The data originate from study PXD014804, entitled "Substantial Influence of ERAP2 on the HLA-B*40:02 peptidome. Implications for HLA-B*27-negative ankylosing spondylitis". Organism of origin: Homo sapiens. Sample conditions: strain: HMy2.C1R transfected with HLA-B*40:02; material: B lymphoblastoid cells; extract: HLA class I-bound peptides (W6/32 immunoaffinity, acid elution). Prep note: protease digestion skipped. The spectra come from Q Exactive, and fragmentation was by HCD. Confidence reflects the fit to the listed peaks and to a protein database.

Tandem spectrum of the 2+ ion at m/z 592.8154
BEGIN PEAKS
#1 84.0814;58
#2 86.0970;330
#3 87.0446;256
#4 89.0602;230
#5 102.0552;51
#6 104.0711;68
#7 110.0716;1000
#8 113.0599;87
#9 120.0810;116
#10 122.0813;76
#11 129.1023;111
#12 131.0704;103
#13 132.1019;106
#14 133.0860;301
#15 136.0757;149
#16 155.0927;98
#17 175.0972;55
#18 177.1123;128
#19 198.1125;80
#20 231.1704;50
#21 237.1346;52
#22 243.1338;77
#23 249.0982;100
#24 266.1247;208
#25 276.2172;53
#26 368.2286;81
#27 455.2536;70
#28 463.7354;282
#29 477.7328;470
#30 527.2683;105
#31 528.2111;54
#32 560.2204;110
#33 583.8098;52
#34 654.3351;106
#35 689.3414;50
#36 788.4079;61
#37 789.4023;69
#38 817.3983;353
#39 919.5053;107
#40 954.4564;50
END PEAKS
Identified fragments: imm(L/I) (86.0970), imm(H) (110.0716), imm(F) (120.0810), y1 (132.1019), imm(Y) (136.0757), y2 (231.1704), internal-HV (237.1346), b2-NH3 (249.0982), b2 (266.1247), y3 (368.2286), b7++ (477.7328), b8++ (527.2683), p-H2O++ (583.8098), b5 (654.3351), a6 (789.4023), b6 (817.3983), y7 (919.5053), b7 (954.4564)
First choice: HQFLQYHVL
Confidence: 0.99
Elemental formula: C57H81N15O13
Bonds covered: 5 of 8
Precursor neutral mass: 1183.616 Da
Order not fixed by the main ion series: H1-Q2, F3-Q5